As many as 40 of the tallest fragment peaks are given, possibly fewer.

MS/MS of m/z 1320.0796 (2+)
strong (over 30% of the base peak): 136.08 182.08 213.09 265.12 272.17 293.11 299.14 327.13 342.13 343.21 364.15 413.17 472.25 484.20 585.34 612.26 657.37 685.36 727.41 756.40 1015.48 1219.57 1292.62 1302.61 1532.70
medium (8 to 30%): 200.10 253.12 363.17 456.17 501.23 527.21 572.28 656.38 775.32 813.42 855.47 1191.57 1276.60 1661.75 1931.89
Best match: TARENLAGSDGFTPDEAAQYYEAY
Estimated confidence: 90%
Also possible: none found
PTMs: none; Theoretical neutral mass: 2638.1460 Da; Error: -0.5 ppm; Backbone bonds with an ion: 11 of 23; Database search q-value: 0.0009; Observed mass: 2638.145 Da; Specificity: one end was not made by the enzyme
Ion assignments: 136.08 (immonium Y) | 182.08 (y1) | 253.12 (y2) | 342.13 (int(PDE)) | 363.17 (int(AQY)) | 364.15 (y3-H2O) | 413.17 (int(PDEA)) | 484.20 (int(PDEAA)) | 527.21 (y4-H2O) | 572.28 (b5) | 612.26 (int(PDEAAQ)) | 657.37 (a6) | 685.36 (b6) | 756.40 (b7) | 813.42 (b8) | 1015.48 (b10) | 1219.57 (b12) | 1302.61 (b13-H2O) | 1532.70 (b15) | 1661.75 (b16) | 1931.89 (b19)

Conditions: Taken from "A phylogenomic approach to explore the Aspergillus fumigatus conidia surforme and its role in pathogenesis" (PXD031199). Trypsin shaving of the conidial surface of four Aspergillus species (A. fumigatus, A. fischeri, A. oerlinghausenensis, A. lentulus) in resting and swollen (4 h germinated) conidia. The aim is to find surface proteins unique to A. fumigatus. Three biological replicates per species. Sample details: material: conidial surface peptides (trypsin shaving); medium: potato dextrose agar. The peptides result from digestion with trypsin. The experiment used Q Exactive HF as its mass spectrometer.